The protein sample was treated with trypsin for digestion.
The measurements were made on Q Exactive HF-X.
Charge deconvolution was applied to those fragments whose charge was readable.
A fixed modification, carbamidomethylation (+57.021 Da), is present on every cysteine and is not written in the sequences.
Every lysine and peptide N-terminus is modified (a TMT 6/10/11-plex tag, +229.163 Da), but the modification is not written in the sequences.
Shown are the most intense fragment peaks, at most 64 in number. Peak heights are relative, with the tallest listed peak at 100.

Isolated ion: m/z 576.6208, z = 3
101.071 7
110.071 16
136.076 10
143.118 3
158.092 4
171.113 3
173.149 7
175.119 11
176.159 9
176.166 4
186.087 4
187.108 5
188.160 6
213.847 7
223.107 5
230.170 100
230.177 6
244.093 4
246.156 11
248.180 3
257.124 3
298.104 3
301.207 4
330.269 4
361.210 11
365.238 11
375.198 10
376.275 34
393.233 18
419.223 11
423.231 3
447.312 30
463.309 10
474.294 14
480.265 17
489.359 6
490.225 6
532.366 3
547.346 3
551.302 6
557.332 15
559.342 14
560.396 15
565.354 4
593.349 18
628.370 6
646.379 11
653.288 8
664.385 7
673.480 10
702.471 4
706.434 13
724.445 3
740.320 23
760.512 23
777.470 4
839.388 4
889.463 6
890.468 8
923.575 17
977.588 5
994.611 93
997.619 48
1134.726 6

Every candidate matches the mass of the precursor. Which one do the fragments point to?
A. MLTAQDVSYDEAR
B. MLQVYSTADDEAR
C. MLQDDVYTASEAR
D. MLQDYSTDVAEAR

MLTAQDVSYDEAR, labeled A.

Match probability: 99%
Annotated peaks: Q immonium at 101.071, Y immonium at 136.076, y1-17 at 158.092, y1 at 175.119, tag ion at 230.170, y2 at 246.156, b1 at 361.210, y3 at 375.198, b2 at 474.294, y4 at 490.225, a3 at 547.346, b3-18 at 557.332, b4-18 at 628.370, b4 at 646.379, y5 at 653.288, y6 at 740.320, y7 at 839.388, b6 at 889.463